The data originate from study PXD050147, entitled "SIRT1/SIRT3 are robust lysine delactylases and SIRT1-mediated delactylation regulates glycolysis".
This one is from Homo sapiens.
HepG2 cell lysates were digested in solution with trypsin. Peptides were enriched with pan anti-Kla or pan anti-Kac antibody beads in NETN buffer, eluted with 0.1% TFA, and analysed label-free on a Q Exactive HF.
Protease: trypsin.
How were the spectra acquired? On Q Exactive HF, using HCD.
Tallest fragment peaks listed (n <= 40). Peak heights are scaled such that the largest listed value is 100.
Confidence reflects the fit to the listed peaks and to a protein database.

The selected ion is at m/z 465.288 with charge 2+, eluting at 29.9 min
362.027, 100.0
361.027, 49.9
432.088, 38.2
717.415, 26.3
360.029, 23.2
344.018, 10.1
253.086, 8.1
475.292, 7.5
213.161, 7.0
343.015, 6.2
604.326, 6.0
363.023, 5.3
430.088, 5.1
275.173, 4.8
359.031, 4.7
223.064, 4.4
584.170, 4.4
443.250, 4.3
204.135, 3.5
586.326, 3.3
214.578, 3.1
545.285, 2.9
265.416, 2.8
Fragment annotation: y2 = 204.135 | b2 = 213.161 | y3 = 275.173 | y4 = 475.292 | y5-H2O = 586.326 | y5 = 604.326 | y6 = 717.415
Match: VILEK[Lactyl]AGK
ID confidence: very likely
Competing matches: none close
Modified residues: lactylation on K5
Share of listed intensity explained: 18%
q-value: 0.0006
Species: Homo sapiens
Residues whose order the peaks leave open: V1-I2, G7-K8